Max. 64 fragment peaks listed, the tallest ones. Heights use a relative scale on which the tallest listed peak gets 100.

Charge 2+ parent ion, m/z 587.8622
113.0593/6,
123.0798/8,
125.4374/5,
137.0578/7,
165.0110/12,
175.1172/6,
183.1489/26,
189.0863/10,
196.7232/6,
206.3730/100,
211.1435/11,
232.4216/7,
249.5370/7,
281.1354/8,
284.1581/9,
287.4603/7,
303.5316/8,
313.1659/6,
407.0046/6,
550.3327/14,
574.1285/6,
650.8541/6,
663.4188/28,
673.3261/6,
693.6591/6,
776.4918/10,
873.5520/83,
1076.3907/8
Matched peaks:
y1: 175.12
b2: 189.09
b3-H2O: 284.16
y4: 550.33
y5: 663.42
y6: 776.49
y7: 873.55
Putative peptide: TSIPLLYIVR 99%
Modifications: none
Formula: C56H95N13O14
Monoisotopic mass: 1173.7121 Da
Bonds covered: 6 of 9
From protein: Small ribosomal subunit protein eS4 (rps4e, Q8U011)
Species: Pyrococcus furiosus
Neutral mass: 1173.710 Da
Order not shown by the fragments: T1-S2, Y7-V9

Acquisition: Sample source (organism): Pyrococcus furiosus. The sample: strain: HisOnly; material: His-tag affinity eluate from cell lysate; genotype: plasmid expressing 6xHis-tag only; treatment: pulldown bait: His-tag only (control); time: 12 hours growth; medium: half-strength SME with yeast extract, peptone, pyruvate; setting: 95 °C, anaerobic. The digestion used trypsin. Instrument: Q Exactive HF.